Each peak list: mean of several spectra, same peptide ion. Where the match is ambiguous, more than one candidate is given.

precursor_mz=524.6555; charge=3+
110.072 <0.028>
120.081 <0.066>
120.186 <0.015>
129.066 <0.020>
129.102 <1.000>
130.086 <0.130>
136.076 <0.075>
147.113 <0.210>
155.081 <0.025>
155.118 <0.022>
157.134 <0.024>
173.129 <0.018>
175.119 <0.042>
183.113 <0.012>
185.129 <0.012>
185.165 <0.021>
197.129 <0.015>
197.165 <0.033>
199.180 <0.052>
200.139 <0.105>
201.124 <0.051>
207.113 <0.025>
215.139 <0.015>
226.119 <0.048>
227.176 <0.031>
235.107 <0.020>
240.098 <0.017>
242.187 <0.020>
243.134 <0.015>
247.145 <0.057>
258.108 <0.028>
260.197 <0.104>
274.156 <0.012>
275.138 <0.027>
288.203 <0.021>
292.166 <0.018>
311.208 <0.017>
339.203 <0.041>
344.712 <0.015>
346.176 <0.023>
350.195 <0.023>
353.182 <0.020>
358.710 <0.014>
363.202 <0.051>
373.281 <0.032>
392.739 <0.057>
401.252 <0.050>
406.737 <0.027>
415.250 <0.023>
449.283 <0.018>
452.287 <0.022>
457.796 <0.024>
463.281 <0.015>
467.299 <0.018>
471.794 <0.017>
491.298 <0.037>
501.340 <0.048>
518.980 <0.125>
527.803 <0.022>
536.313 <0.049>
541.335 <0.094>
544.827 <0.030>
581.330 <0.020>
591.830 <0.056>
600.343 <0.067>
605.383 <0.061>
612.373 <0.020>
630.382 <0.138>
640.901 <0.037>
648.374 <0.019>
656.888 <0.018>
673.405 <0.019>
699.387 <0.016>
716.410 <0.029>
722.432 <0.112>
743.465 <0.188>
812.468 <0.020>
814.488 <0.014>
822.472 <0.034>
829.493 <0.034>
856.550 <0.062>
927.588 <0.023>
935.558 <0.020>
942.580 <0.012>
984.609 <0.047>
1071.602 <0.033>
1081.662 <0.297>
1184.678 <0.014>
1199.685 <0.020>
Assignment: KYAKPGALLEQLLK
Reliability: 0.99
Other contenders: none
Modifications: none
Theoretical neutral mass: 1570.9447 Da
Explained intensity: 84%
Cleavages seen: 13 of 13
Taxon: Escherichia coli
Order not fixed by the main ion series: none
Fragment ions: 129.07: int GA | 129.10: y1-H2O | 130.09: y1-NH3 | 136.08: imm(Y) | 147.11: y1 | 155.08: int PG | 157.13: int AL-CO | 185.13: int AL | 199.18: int LL-CO | 200.14: int AK | 207.11: int YA-CO | 215.14: int LE-CO | 226.12: int PGA | 227.18: int LL | 235.11: int YA | 240.10: int EQ-H2O | 242.19: y2-H2O | 243.13: int LE | 258.11: int EQ | 260.20: y2 | 274.16: b2-H2O | 275.14: b2-NH3 | 292.17: b2 | 339.20: int PGAL | 346.18: b3-NH3 | 350.20: b7-NH3(2+) | 358.71: b7(2+) | 363.20: b3 | 373.28: y3 | 406.74: b8-NH3(2+) | 415.25: b8(2+) | 452.29: int PGALL | 463.28: b9-NH3(2+) | 471.79: b9(2+) | 491.30: b4 | 501.34: y4 | 518.98: precursor-NH3(3+) | 527.80: b10-NH3(2+) | 536.31: b10(2+) | 541.34: y10(2+) | 581.33: int PGALLE | 591.83: b11-NH3(2+) | 600.34: b11(2+) | 605.38: y11(2+) | 612.37: y5-H2O | 630.38: y5 | 640.90: y12(2+) | 648.37: b12-NH3(2+) | 656.89: b12(2+) | 699.39: b7-NH3 | 716.41: b7 | 722.43: y13(2+) | 743.47: y6 | 812.47: b8-NH3 | 829.49: b8 | 856.55: y7 | 927.59: y8 | 942.58: b9 | 984.61: y9 | 1081.66: y10 | 1199.69: b11

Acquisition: In terms of species, the sample is from Escherichia coli. How were the ions fragmented? By HCD.